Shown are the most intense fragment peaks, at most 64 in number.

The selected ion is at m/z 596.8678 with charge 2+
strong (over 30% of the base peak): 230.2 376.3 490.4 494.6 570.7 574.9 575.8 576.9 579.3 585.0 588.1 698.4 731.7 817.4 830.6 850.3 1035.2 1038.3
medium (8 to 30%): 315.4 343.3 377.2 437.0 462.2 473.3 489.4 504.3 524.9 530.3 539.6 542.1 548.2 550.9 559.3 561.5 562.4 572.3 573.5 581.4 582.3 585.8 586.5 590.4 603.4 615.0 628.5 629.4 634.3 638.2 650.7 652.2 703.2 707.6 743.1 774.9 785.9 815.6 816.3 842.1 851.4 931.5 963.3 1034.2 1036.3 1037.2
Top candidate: (tmt)-IFLQVTSR
How sure: secure, 99%
Modified residues: a TMT 6/10/11-plex tag on the N-terminus | Theoretical neutral mass: 1191.7178 Da | Precursor error: +2.7 ppm | Explained intensity: 29% | Bond coverage: 6 of 7 | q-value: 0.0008 | Protein match: Tubulin-specific chaperone C (TBCC, Q15814) | Precursor neutral mass: 1191.721 Da
Fragment assignments: 315.4: a1, 343.3: b1, 462.2: y4 or a2, 490.4: b2, 588.1: prec-H2O^2, 590.4: y5, 603.4: b3, 731.7: b4, 830.6: b5, 850.3: y7, 851.4: y7 iso1, 931.5: b6

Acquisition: This sample is of Homo sapiens origin. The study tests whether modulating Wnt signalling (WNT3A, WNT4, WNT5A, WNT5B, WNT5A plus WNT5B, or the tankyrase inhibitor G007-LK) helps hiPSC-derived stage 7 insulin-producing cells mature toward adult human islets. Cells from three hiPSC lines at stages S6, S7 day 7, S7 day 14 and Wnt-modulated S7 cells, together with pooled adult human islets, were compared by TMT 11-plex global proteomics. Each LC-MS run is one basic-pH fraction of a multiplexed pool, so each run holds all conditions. Recorded for this sample: run type: fraction series; material: hiPSC-derived pancreatic endocrine cells and adult pancreatic islets (mixed in TMT pool); extract: basic pH reversed-phase peptide fraction. The proteins were cleaved with trypsin. Acquired on Orbitrap Fusion with CID. Fragments were measured at unit resolution, so match them within 0.5 m/z.